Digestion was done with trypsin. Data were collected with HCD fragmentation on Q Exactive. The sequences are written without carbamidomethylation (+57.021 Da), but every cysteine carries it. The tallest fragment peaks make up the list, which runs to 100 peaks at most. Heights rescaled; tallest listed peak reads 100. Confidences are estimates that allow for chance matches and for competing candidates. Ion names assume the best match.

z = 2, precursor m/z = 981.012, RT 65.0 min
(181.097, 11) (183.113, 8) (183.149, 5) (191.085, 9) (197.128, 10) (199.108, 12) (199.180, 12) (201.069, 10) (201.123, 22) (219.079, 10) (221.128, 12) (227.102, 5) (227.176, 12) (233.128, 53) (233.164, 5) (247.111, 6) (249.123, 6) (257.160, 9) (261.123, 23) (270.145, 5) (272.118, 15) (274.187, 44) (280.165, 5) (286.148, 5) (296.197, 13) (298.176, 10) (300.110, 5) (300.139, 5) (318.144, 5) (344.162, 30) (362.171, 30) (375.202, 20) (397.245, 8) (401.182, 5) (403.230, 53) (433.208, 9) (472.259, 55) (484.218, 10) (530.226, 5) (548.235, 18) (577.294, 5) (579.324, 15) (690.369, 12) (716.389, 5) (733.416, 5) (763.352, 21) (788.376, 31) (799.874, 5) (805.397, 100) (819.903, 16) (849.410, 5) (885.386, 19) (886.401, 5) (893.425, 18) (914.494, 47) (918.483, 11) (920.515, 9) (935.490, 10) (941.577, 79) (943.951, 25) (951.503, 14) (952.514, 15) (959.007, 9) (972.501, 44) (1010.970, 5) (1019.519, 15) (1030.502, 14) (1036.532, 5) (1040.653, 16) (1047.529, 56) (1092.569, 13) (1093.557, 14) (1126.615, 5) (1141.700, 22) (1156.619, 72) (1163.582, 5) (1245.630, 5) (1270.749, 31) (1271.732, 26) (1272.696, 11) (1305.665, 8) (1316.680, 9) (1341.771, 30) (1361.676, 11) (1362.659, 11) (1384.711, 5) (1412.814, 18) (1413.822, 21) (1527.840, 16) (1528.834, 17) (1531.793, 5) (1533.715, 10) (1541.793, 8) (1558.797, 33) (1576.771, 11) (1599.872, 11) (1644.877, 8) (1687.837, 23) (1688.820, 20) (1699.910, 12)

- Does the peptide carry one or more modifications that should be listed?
  Negative.

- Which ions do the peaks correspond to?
  805.397 is b6, 1156.619 is y10, 1047.529 is b8, 403.230 is y3, 914.494 is y8, 972.501 is precursor-NH3^2+, 274.187 is y2, 1558.797 is b13, 788.376 is b6-NH3, 1687.837 is b14, 1030.502 is b8-NH3, 690.369 is b5, 918.483 is b7, 298.176 is internal-PTV, 257.160 is y2-NH3, 1644.877 is y14, 1541.793 is b13-NH3, 397.245 is internal-PTVV, 577.294 is b4, 280.165 is internal-PTV-H2O, 716.389 is y6, 1384.711 is y12, 1531.793 is y13, 1245.630 is b10, 300.110 is b2-NH3

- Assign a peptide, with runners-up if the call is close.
  RCIFLDLEPTVVDEVR, confident, 99%

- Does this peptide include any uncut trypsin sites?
  Cleavage was missed after R1, for a total of 1.